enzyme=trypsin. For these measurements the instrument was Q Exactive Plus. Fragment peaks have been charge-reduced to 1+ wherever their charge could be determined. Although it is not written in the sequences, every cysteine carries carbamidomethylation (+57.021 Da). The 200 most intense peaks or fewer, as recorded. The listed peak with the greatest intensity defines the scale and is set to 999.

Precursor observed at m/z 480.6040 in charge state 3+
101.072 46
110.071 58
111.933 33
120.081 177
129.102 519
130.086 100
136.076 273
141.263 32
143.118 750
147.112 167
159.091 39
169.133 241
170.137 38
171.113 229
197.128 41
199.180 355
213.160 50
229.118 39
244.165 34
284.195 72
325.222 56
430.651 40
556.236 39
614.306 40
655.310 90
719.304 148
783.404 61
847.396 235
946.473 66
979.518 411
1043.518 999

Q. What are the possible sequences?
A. AVIIPVKYDFM[Oxidation]K (almost certain, 99%)

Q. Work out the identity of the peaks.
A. 120.081 imm. F, 129.102 y1-H2O, 130.086 y1-NH3, 136.076 imm. Y, 143.118 a2, 147.112 y1, 169.133 int(PV-CO), 170.137 int(PV-CO) iso1, 171.113 b2, 197.128 int(PV), 213.160 int(VI), 284.195 b3, 325.222 int(PVK), 556.236 y4, 655.310 y5-CH4SO, 719.304 y5, 783.404 y6-CH4SO, 847.396 y6, 946.473 y7, 979.518 y8-CH4SO, 1043.518 y8

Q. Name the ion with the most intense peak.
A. m/z 1043.518 is due to y8, that is, the last 8 residues (PVKYDFMK), charge 1+.